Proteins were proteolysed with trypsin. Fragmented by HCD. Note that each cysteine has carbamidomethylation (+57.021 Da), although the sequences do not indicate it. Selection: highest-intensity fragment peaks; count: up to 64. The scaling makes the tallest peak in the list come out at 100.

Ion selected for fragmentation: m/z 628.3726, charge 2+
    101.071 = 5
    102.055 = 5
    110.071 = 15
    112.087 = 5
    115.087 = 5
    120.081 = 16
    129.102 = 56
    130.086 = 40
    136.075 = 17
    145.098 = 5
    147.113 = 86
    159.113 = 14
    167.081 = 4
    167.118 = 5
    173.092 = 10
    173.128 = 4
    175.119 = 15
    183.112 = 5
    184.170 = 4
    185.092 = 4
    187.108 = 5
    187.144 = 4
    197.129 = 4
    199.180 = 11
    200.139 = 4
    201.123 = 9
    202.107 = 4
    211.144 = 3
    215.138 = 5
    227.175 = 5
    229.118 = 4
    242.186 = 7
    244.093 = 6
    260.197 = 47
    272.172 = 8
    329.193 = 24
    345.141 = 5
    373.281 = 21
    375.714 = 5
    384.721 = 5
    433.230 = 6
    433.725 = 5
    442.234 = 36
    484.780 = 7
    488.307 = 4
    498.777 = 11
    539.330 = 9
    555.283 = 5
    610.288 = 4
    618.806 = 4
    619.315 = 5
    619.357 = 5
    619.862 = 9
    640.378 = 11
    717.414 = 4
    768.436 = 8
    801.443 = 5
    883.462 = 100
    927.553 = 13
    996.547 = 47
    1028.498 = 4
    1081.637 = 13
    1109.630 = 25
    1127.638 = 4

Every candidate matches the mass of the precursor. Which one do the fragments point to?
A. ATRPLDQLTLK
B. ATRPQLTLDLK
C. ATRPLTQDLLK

Answer: C (ATRPLTQDLLK).

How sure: 0.99
Fragment ions: 883.462: b8, 147.113: y1, 129.102: y1-H2O, 260.197: y2, 996.547: b9, 130.086: y1-NH3, 442.234: b8++, 1109.630: b10, 329.193: b3, 373.281: y3, 927.553: y8, 1081.637: a10, 640.378: b6, 199.180: int LL-CO, 498.777: b9++, 173.092: b2, 619.862: precursor-NH3++, 201.123: int DL-CO, 539.330: b5, 768.436: b7, 242.186: y2-H2O, 433.230: b8-H2O++, 244.093: int QD, 227.175: int LL, 145.098: a2, 215.138: int LT, 375.714: b7-H2O++, 433.725: b8-NH3++, 384.721: b7++, 101.071: immonium Q, 345.141: int TQD, 112.087: immonium R-NH3, 488.307: y4, 229.118: int DL, 197.129: int LT-H2O, 717.414: y6, 187.144: int LT-CO, 211.144: int PL